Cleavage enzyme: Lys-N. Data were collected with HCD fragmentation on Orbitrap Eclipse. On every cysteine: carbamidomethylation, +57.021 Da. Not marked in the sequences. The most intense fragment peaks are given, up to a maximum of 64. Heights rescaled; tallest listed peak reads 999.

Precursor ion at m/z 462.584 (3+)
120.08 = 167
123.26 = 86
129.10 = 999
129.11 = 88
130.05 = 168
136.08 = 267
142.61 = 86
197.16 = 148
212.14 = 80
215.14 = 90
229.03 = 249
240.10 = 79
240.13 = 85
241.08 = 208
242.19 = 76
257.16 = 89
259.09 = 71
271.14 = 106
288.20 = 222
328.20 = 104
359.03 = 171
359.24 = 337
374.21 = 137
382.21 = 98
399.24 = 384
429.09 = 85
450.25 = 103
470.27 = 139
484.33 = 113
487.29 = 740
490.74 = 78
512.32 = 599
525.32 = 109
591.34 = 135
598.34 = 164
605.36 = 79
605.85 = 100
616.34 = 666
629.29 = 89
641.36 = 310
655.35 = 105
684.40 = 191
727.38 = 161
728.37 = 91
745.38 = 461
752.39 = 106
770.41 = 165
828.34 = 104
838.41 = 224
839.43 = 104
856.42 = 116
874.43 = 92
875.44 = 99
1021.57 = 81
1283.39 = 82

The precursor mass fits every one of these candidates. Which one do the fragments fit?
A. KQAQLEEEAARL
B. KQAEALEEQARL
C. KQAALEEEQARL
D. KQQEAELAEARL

C fits best. The counts of b and y ions that match are 4 for A, 9 for B, 12 for C and 3 for D.

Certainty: 99%
Peak annotations:
immonium R: 129.11
b_2-NH3: 240.13
internal-EE-H2O: 241.08
b_2: 257.16
internal-EE: 259.09
internal-QAA: 271.14
y_2: 288.20
b_3: 328.20
y_3: 359.24
b_4-NH3: 382.21
b_4: 399.24
y_4-NH3: 470.27
a_5: 484.33
y_4: 487.29
b_5: 512.32
y_5-H2O: 598.34
y_5: 616.34
b_6: 641.36
y_6-H2O: 727.38
y_6-NH3: 728.37
y_6: 745.38
b_7-H2O: 752.39
b_7: 770.41
y_7-H2O: 856.42
y_7: 874.43
y_7+i: 875.44